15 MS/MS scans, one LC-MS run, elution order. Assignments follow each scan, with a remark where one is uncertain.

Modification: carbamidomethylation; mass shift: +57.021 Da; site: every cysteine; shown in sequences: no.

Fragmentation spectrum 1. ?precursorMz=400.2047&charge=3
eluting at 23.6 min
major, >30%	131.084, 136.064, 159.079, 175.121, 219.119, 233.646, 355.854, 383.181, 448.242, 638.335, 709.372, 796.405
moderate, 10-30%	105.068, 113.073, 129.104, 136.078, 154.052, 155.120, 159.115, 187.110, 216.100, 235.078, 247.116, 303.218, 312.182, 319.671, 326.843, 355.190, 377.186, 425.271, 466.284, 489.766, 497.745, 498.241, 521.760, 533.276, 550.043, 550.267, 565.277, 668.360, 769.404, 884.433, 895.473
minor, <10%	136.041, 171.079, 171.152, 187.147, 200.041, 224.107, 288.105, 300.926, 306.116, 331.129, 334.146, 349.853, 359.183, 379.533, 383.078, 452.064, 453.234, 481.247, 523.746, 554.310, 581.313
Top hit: VSQDTNELHR (fairly confident, 90%)
Fragment annotation: y1 at 175.121, a2 at 159.115, y7 at 884.433, b2 at 187.110, y8-17(2+) at 498.241, y2 at 312.182, y5 at 668.360, y3 at 425.271, y8-18(2+) at 497.745, y9(2+) at 550.267, y6 at 769.404, y4 at 554.310
Probably co-isolated: ASM[Oxidation]VSAGDYKR/3 at m/z 400.87, with b2 at 159.079, y2 at 303.218, b3 at 306.116, y3 at 466.284, y4 at 581.313, y5 at 638.335, y6 at 709.372, y7 at 796.405, y8 at 895.473

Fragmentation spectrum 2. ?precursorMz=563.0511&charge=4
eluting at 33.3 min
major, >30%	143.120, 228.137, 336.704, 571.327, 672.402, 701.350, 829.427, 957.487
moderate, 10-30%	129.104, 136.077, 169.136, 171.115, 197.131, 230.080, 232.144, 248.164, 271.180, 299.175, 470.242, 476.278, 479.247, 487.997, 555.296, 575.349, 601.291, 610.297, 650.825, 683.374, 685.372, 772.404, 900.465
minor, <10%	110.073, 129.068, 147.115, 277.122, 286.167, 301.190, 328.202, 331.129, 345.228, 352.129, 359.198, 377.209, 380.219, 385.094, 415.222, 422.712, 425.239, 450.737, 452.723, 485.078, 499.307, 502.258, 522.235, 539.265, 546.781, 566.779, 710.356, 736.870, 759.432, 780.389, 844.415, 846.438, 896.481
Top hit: NDTPKPNHVESVTASPVVETK (confident, 99%)
Fragment annotation: y6(2+) at 336.704, y6 at 672.402, b13-18(2+) at 701.350, y4 at 476.278, y2 at 248.164, b11(2+) at 610.297, y5 at 575.349, b11-18(2+) at 601.291, y1-18 at 129.104, b2 at 230.080, b12-18(2+) at 650.825, b10(2+) at 566.779, immonium H at 110.073, y1 at 147.115, b8(2+) at 452.723, y3-18 at 359.198, y7 at 759.432, b13(2+) at 710.356, y3 at 377.209, b14-18(2+) at 736.870, b3 at 331.129, internal VESV at 415.222, b9(2+) at 502.258, b15-18(2+) at 780.389, y7(2+) at 380.219
Probably co-isolated: MIRPANYPEDTTPGK/3 at m/z 563.95, with y3 at 301.190, b6 at 683.374, y8 at 844.415, b7 at 846.438

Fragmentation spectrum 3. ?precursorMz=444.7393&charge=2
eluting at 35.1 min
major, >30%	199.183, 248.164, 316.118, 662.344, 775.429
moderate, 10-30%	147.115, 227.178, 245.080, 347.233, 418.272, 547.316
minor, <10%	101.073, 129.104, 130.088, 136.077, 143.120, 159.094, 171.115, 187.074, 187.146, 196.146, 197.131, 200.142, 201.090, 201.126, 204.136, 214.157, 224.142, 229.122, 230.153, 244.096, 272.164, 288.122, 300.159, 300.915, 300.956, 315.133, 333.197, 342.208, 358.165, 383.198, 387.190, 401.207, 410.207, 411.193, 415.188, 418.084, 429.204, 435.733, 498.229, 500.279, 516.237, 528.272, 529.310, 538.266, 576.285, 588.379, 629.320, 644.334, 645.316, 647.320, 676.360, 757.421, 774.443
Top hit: QLADQWK (fairly confident, 90%)
Fragment annotation: y1 at 147.115, y5 at 647.320, precursor-18(2+) at 435.733, y1-17 at 130.088, y4 at 576.285, y2 at 333.197, a2 at 214.157, b5-18 at 538.266, b4-18 at 410.207, immonium W at 159.094, b2-18 at 224.142, a1 at 101.073, b4-17 at 411.193

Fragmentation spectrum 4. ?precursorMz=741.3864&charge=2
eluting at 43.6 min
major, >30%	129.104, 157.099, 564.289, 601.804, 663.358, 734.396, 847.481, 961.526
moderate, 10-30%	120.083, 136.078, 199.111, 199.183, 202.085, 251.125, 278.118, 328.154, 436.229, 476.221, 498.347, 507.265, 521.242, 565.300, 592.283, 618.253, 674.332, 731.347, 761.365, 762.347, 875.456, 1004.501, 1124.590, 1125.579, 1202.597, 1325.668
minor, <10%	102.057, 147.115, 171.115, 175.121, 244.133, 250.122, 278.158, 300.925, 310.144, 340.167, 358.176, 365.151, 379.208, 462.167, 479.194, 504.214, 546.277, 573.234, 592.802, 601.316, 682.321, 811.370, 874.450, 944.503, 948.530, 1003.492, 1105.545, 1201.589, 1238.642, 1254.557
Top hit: GVSNYNLAVGAGTMK (confident, 99%)
Fragment annotation: y8 at 734.396, y6 at 564.289, y7 at 663.358, y10 at 961.526, a2 at 129.104, y9 at 847.481, b2 at 157.099, y11 at 1124.590, internal SN at 202.085, y4 at 436.229, immonium Y at 136.078, y13 at 1325.668, y5 at 507.265, internal NY at 278.118, b5 at 521.242, b7-17 at 731.347, b5-17 at 504.214, b3 at 244.133, y2 at 278.158, y1 at 147.115, b4-18 at 340.167, y10-17 at 944.503, y12 at 1238.642, internal SNY at 365.151, internal NY-28 at 250.122, internal AV at 171.115, y6-18 at 546.277, y3 at 379.208, b4 at 358.176, internal SNYN at 479.194
Probably co-isolated: MFPTELSGGEQQR/2 at m/z 740.36, with y1 at 175.121, y6 at 674.332, y7 at 761.365, y8 at 874.450, y9 at 1003.492, y11 at 1201.589

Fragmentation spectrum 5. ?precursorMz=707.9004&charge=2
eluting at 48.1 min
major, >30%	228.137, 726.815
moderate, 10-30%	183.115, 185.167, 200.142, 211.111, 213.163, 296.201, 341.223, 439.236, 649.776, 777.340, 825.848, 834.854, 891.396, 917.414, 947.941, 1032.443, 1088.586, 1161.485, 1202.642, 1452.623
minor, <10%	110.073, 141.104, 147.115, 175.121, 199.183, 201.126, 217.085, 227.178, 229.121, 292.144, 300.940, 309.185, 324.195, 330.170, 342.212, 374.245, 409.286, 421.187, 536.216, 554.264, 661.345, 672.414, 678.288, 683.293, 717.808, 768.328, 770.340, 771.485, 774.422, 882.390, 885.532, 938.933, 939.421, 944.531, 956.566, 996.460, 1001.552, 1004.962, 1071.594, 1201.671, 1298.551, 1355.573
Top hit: LVMDANVNAIVQK (fairly confident, 90%)
Fragment annotation: a2 at 185.167, b2 at 213.163, y11 at 1202.642, y10 at 1071.594, y6 at 672.414, y3 at 374.245, y8 at 885.532, y9 at 956.566, y7 at 771.485, y1 at 147.115
Probably co-isolated: INILDTPGHEDFSEDTYR/3 at m/z 708.01, with y1 at 175.121, b2 at 228.137, b3 at 341.223, y3 at 439.236, y4 at 554.264, y6 at 770.340, y7 at 917.414, y8 at 1032.443, y9 at 1161.485, y10 at 1298.551, y11 at 1355.573, y12 at 1452.623

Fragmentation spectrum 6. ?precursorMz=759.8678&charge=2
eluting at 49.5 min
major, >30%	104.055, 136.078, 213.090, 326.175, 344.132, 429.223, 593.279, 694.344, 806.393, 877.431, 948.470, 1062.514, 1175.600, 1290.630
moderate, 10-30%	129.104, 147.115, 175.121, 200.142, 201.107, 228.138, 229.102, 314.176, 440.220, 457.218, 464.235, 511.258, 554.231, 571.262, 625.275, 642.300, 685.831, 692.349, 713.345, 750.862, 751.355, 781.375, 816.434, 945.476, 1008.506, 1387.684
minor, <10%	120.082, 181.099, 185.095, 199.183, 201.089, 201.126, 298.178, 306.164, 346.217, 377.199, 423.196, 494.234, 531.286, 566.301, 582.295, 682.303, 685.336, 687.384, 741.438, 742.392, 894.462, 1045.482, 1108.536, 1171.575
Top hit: MPDLNAANVESAMR (confident, 99%)
Fragment annotation: y10 at 1062.514, y8 at 877.431, y9 at 948.470, b3 at 344.132, y13(2+) at 694.344, y7 at 806.393, internal PD at 213.090, internal PDL at 326.175, immonium M at 104.055, y12 at 1290.630, y5 at 593.279, y11 at 1175.600, a4 at 429.223, y4 at 464.235, b4 at 457.218, y6 at 692.349, internal PDLN at 440.220, y1 at 175.121, precursor-17(2+) at 751.355, a2 at 201.107, b2 at 229.102, b5 at 571.262, y13-17(2+) at 685.831, internal PDLNA at 511.258, y13 at 1387.684, b6 at 642.300, b5-17 at 554.231, b7 at 713.345, b6-17 at 625.275, precursor-18(2+) at 750.862, y3 at 377.199, y2 at 306.164, y10-17 at 1045.482, y13-18(2+) at 685.336, internal PDLNAA at 582.295, internal PD-28 at 185.095
Probably co-isolated: NLMDHAVINYYEENNLAQK/3 at m/z 760.37, with y1 at 147.115, b2 at 228.138, b6 at 682.303, y6 at 687.384, b7 at 781.375, y7 at 816.434, b8 at 894.462, y8 at 945.476, b9 at 1008.506, y9 at 1108.536, b10 at 1171.575

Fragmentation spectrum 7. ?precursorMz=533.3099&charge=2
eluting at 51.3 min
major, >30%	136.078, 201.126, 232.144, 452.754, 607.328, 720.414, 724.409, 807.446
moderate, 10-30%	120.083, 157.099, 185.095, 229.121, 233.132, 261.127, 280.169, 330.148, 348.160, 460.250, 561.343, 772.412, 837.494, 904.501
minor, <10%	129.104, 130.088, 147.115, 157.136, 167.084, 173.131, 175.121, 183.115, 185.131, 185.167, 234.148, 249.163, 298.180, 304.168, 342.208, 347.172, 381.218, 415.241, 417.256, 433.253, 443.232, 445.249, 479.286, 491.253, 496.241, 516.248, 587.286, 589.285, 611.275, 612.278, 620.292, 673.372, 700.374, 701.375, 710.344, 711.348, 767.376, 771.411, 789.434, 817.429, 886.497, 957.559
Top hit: DLLYTAITR (leaning, 65%); or DILYTVVSR (doubtful, 30%)
Different peptides fit this precursor.
Fragment annotation for the leading candidate: immonium Y at 136.078, a2 at 201.126, y6 at 724.409, b2 at 229.121, y5 at 561.343, y7 at 837.494, y1 at 175.121, b3 at 342.208
Probably co-isolated: TREEALALVDDFSK/3 at m/z 531.95, with y1 at 147.115, y2 at 234.148, y3 at 381.218, b4 at 516.248, b5 at 587.286, y5 at 611.275, b6 at 700.374, y6 at 710.344, b7 at 771.411

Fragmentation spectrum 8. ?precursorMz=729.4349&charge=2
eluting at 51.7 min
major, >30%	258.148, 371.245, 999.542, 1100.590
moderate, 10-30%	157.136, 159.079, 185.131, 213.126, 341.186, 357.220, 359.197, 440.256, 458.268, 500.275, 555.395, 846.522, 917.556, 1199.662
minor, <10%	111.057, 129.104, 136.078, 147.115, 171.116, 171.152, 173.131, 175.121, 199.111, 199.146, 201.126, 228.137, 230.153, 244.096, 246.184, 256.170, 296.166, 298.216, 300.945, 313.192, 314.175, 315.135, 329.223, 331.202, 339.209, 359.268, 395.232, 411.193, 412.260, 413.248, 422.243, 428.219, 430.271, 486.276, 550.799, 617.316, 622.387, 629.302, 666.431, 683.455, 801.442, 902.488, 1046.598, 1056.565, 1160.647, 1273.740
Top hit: ALLNEAYQPVLVK (confident, 99%)
Fragment annotation: b2 at 185.131, y5 at 555.395, y8 at 917.556, a2 at 157.136, y7 at 846.522, y10 at 1160.647, y9 at 1046.598, y1 at 147.115, y3 at 359.268, y2 at 246.184, b4 at 412.260, y1-18 at 129.104, internal NEA at 315.135, b3 at 298.216, y6-17 at 666.431, b4-17 at 395.232, y11 at 1273.740, y6 at 683.455, immonium Y at 136.078, internal LNEA at 428.219

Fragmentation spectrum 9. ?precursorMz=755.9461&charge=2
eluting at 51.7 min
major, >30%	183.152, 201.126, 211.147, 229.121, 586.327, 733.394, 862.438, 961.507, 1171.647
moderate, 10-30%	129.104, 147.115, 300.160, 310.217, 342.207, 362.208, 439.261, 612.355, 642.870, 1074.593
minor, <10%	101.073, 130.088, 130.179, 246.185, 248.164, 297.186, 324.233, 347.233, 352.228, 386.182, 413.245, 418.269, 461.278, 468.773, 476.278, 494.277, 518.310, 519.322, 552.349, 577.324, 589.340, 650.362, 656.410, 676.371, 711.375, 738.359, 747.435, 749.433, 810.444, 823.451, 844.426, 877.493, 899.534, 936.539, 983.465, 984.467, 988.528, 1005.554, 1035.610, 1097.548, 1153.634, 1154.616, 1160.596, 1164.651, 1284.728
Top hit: RNDLIPNLVETVK (fairly confident, 90%)
Fragment annotation: b5 at 612.355, y1 at 147.115, y1-18 at 129.104, precursor-17(2+) at 747.435, b8(2+) at 468.773, y1-17 at 130.088, y3 at 347.233, b8 at 936.539, b10 at 1164.651, y8 at 899.534, b3 at 386.182, y2 at 246.185, y4 at 476.278, b7 at 823.451, b9(2+) at 518.310, b9 at 1035.610

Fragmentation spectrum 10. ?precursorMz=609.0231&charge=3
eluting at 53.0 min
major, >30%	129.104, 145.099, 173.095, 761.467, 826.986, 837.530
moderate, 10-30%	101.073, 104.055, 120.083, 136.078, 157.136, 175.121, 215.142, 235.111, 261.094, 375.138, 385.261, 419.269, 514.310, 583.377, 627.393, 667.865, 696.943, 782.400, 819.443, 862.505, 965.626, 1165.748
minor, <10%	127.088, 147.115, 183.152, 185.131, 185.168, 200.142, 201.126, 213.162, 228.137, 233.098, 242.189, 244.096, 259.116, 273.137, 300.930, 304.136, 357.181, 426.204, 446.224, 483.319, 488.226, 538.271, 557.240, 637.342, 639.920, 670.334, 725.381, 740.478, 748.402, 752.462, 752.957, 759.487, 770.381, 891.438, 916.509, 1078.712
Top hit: TAMENLSIKPIIEPIR (confident, 99%)
Fragment annotation: a2 at 145.099, y7 at 837.530, y14(2+) at 826.986, b2 at 173.095, y13(2+) at 761.467, y12(2+) at 696.943, immonium M at 104.055, y3 at 385.261, y8 at 965.626, internal MEN at 375.138, y5 at 627.393, y10 at 1165.748, y1 at 175.121, internal ME at 261.094, y10(2+) at 583.377, y15(2+) at 862.505, y7(2+) at 419.269, y4 at 514.310, y8(2+) at 483.319, y9 at 1078.712, y13-17(2+) at 752.957, internal NL at 228.137, y11(2+) at 639.920, y6 at 740.478, internal ME-28 at 233.098, internal EN at 244.096, internal NL-28 at 200.142, y13-18(2+) at 752.462, internal MENL at 488.226, internal IK at 242.189, b3 at 304.136, internal LS at 201.126, internal ENL at 357.181

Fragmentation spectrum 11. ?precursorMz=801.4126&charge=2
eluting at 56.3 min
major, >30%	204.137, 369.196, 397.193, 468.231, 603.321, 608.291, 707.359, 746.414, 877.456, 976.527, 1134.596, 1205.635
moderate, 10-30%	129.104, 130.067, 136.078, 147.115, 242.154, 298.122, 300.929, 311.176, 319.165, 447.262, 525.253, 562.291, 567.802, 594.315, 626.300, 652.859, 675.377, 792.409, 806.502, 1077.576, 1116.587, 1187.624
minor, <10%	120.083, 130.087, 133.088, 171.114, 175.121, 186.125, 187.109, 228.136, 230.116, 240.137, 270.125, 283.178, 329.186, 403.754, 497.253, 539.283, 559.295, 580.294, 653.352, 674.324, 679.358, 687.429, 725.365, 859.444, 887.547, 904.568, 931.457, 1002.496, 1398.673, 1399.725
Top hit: [Gln->pyro-Glu]-QWVAGTVMALDKDGK (confident, 99%)
Fragment annotation: b3 at 397.193, y8 at 877.456, y11 at 1134.596, y7 at 746.414, y9 at 976.527, b6-18 at 608.291, y2 at 204.137, y12 at 1205.635, b4 at 468.231, b7-18 at 707.359, a3 at 369.196, y12(2+) at 603.321, y4 at 447.262, y5 at 562.291, y6 at 675.377, y10 at 1077.576, b2 at 298.122, y1-18 at 129.104, precursor-18(2+) at 792.409, y11(2+) at 567.802, b5 at 525.253, y3 at 319.165, b6 at 626.300, y12-18 at 1187.624, y12-18(2+) at 594.315, y13(2+) at 652.859, y11-18 at 1116.587, y1 at 147.115, internal AGT at 230.116, internal VAGT at 329.186, y8-18 at 859.444, internal VA at 171.114, y2-17 at 187.109, a2 at 270.125, b7 at 725.365, y2-18 at 186.125, internal VAG at 228.136, y1-17 at 130.087

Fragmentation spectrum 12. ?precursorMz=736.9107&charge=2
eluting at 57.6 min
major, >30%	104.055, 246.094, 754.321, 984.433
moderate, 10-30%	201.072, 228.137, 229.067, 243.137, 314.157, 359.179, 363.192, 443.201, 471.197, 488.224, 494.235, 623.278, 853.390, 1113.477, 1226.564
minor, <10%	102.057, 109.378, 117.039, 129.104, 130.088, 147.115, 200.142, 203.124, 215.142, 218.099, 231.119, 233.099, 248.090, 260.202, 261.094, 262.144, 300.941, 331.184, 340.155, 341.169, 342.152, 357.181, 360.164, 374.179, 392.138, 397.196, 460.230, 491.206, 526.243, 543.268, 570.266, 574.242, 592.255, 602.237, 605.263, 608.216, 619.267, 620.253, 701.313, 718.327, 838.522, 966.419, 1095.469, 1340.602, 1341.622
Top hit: MGAEVFHSLAAVLK (fairly confident, 90%)
Fragment annotation: immonium M at 104.055, b7-18 at 754.321, b5 at 488.224, y1 at 147.115, y1-17 at 130.088, immonium E at 102.057, y2 at 260.202, y8 at 838.522

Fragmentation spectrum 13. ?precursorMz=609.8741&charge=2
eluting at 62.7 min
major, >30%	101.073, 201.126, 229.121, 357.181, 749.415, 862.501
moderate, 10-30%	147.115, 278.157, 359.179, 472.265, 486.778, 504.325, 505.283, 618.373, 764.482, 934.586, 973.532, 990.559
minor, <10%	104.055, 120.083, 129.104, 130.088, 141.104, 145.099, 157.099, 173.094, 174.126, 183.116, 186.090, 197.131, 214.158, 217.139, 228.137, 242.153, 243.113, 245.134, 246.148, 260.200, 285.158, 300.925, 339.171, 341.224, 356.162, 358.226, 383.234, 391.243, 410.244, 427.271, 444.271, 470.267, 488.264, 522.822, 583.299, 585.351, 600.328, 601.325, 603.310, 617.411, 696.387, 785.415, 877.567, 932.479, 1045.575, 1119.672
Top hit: VGQGIFLPFLK (fairly confident, 90%)
Fragment annotation: immonium Q at 101.073, y4 at 504.325, y1 at 147.115, y6 at 764.482, y8 at 934.586, y1-17 at 130.088, a2 at 129.104, immonium F at 120.083, y5 at 617.411, b3 at 285.158, b2 at 157.099, y10 at 1119.672, y2 at 260.200, y7 at 877.567

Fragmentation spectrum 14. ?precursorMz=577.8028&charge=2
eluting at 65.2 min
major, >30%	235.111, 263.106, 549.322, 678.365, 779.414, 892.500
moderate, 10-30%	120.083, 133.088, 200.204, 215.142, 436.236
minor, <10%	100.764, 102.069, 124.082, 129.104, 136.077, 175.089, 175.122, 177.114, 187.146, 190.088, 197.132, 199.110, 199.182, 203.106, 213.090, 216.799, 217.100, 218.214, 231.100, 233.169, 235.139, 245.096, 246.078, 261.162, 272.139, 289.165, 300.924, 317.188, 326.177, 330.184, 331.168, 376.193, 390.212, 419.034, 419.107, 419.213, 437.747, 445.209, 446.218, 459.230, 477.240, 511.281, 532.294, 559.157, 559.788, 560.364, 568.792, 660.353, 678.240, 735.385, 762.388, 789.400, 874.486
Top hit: DFLTELFNR (confident, 99%)
Fragment annotation: a2 at 235.111, y6 at 779.414, b2 at 263.106, y5 at 678.365, y7 at 892.500, y4 at 549.322, y3 at 436.236, immonium F at 120.083, internal LT at 215.142, b3 at 376.193, y1 at 175.122, internal LT-28 at 187.146, y7-18 at 874.486, y2 at 289.165, b4 at 477.240, internal TE at 231.100, y3-17 at 419.213, b4-18 at 459.230, y2-17 at 272.139, y7-18(2+) at 437.747, y6-17 at 762.388, y8-18(2+) at 511.281, internal LT-18 at 197.132, internal FL at 261.162, y6(2+) at 390.212, internal TE-18 at 213.090, internal FL-28 at 233.169, y5-18 at 660.353, y4-17 at 532.294, internal TE-28 at 203.106, b2-18 at 245.096

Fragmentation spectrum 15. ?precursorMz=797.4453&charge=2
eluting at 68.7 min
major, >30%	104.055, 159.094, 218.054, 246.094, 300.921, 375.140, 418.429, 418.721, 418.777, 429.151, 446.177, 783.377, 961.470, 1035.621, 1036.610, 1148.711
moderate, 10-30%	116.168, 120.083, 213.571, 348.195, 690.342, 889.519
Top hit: MNEAIFTEILTAIK (fairly confident, 90%)
Fragment annotation: y9 at 1035.621, b4 at 446.177, b3 at 375.140, y10 at 1148.711, b2 at 246.094, immonium M at 104.055, b4-17 at 429.151, immonium F at 120.083

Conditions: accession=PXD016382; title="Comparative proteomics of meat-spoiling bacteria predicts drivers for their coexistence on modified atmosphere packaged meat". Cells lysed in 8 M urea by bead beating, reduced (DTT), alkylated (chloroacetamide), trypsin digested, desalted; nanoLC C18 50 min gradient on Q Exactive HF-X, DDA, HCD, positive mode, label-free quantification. Sample details: material: bacterial cells; medium: meat simulation medium; time: exponential growth phase. Enzymatic digestion was performed using trypsin. The instrument in this experiment was Q Exactive HF-X; ions were fragmented by HCD.